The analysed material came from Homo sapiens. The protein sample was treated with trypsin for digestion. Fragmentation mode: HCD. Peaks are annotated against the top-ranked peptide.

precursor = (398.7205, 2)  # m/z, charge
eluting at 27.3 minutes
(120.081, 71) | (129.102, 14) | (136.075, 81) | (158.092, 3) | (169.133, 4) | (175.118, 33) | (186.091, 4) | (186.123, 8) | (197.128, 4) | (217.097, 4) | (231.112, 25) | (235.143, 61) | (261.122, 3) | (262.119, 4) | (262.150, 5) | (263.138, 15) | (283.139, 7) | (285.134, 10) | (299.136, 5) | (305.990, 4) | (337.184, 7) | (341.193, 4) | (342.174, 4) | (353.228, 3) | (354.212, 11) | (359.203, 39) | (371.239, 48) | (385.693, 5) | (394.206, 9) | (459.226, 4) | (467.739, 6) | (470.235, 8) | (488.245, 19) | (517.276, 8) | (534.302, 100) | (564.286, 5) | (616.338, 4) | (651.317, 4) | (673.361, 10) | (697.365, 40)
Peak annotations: y1 +R = 175.12 | y3 +PV = 371.24 | y4 +Y = 534.30 | y5 +Y = 697.37 | b2 +VY = 263.14 | y1-NH3 = 158.09 | y3-H2O = 353.23 | y3-NH3 = 354.21 | y4-NH3 = 517.28 | a2 = 235.14 | int PV-CO = 169.13 | int PV = 197.13 | int YP = 261.12 | Imm-Y = 136.08
Suggested sequence: VYYPVR (0.95)
Elemental formula: C39H57N9O9; Theoretical neutral mass: 795.4279 Da; Explained intensity: 59%; Source protein: Transformation/transcription domain-associated protein (TRRAP, Q9Y4A5); Species: Homo sapiens; Order not shown by the fragments: P4-V5